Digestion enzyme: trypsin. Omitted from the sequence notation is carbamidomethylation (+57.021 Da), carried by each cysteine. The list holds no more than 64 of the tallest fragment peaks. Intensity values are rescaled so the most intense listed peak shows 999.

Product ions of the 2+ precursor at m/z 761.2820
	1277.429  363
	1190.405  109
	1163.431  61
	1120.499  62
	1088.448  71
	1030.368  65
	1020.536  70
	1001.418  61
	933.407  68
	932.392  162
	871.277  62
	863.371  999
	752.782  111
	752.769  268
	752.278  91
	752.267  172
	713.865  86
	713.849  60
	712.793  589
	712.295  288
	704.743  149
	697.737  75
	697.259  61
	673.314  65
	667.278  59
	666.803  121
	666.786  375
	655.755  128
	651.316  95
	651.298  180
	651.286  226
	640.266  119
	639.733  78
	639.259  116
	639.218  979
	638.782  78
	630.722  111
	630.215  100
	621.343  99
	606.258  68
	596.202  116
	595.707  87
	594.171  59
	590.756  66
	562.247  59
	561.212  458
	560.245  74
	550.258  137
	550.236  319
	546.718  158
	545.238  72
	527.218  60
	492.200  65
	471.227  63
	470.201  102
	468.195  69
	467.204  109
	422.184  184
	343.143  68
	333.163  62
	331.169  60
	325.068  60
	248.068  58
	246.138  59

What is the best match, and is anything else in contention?
IMSCS(ph)PDTQCSR, high

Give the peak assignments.
* 863.371 = y7
* 639.218 = y10++
* 561.212 = b5-H3PO4
* 1277.429 = y10
* 550.236 = y4
* 712.295 = p-H3PO4++
* 752.769 = p-NH3++
* 651.286 = y5
* 422.184 = y3
* 932.392 = y8-H3PO4
* 546.718 = y9-H3PO4++
* 704.743 = y11++
* 655.755 = y11-H3PO4++
* 630.722 = y10-H2O++ isotope
* 752.782 = p-H2O++ isotope
* 1190.405 = y9
* 630.215 = y10-H2O++
* 752.278 = p-H2O++
* 595.707 = y9++
* 492.200 = b4
* 1030.368 = y8
* 871.277 = b7

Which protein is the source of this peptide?
(E3-independent) E2 ubiquitin-conjugating enzyme (UBE2O, Q9C0C9), residues 397 to 408.

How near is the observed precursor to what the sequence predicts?
Referenced to the computed m/z of 761.2802, the error is +2.3 ppm.

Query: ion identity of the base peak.
m/z 863.371 is y7: the last 7 residues (PDTQCSR), charge 1+.

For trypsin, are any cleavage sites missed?
No.